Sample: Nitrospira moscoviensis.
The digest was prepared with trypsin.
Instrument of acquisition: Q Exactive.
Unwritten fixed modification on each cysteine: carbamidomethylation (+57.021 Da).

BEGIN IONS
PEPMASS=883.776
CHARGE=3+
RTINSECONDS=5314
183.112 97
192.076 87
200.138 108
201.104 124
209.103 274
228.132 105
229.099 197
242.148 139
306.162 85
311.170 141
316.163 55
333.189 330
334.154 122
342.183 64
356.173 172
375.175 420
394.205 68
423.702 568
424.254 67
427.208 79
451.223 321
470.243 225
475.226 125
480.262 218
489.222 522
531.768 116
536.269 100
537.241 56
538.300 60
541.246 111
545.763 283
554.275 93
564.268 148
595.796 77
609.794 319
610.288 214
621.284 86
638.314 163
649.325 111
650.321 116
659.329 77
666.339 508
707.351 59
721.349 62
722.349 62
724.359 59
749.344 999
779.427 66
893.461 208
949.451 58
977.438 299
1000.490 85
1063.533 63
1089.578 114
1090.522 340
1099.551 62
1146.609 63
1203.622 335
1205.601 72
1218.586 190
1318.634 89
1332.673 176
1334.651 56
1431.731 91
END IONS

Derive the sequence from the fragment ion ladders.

Precursor m/z 883.776, charge 3+, neutral mass 2648.306 Da.

y series from the C-terminal end, starting value H2O + H+ (19.018):
y2 333.189: +314.171 = a gap that may be K + W (this step gives no order)
y3 480.262: +147.073 = F
y4 666.339: +186.077 = W
y5 779.427: +113.088 = L/I
y6 893.461: +114.034 = N
y8 1089.578: +196.117 = a gap that may be P + V (this step gives no order)
y9 1146.609: +57.031 = G
y10 1203.622: +57.013 = G
y11 1332.673: +129.051 = E
y12 1431.731: +99.058 = V
Last y -> MH+ (whole peptide): 1217.58 = a stretch of undetermined residues

b ladder, read from the N-terminal end, beginning with a proton (1.007):
b2 209.103: +208.096 = a gap that may be A + H (this step gives no order)
b3 356.173: +147.070 = F
b4 427.208: +71.035 = A
b5 564.268: +137.060 = H
b6 621.284: +57.016 = G
b7 749.344: +128.060 = Q
b9 977.438: +228.094 = a gap that may be D + L/I, or E + V, or M + P, or N + N (this step gives no order)
b10 1090.522: +113.084 = L/I
b11 1218.586: +128.064 = Q

From these steps alone: [208.096 Da]FAHGQ[228.094 Da]LQVEGG[196.117 Da]NLWF[314.171 Da]. Read L as L or I.

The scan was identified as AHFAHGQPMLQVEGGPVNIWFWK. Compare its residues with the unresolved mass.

AH accounts for the 208.096 gap (calc. 208.096).
PM accounts for the 228.094 gap (calc. 228.093).
PV accounts for the 196.117 gap (calc. 196.121).
WK accounts for the 314.171 gap (calc. 314.174).
Its calculated mass is 2648.311 Da, and the precursor gives 2648.306.

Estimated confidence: 99%
Fragment matches:
ion	m/z
internal QV-28	200.138
internal PM-28	201.104
b2	209.103
internal QV	228.132
internal PM	229.099
internal LQ	242.148
internal WF-28	306.162
internal PVN	311.170
y2-17	316.163
y2	333.189
internal WF	334.154
internal PML	342.183
b3	356.173
b7^2	375.175
b8^2	423.702
internal PVNI	424.254
b4	427.208
internal QPML	470.243
y3	480.262
b9^2	489.222
a5	536.269
b10^2	545.763
b5	564.268
b11^2	609.794
b6	621.284
b12-18^2	650.321
b12^2	659.329
y4	666.339
a7	721.349
b7	749.344
y5	779.427
y6	893.461
b9	977.438
y8	1089.578
b10	1090.522
y9	1146.609
y10	1203.622
b11	1218.586
y11	1332.673
y12	1431.731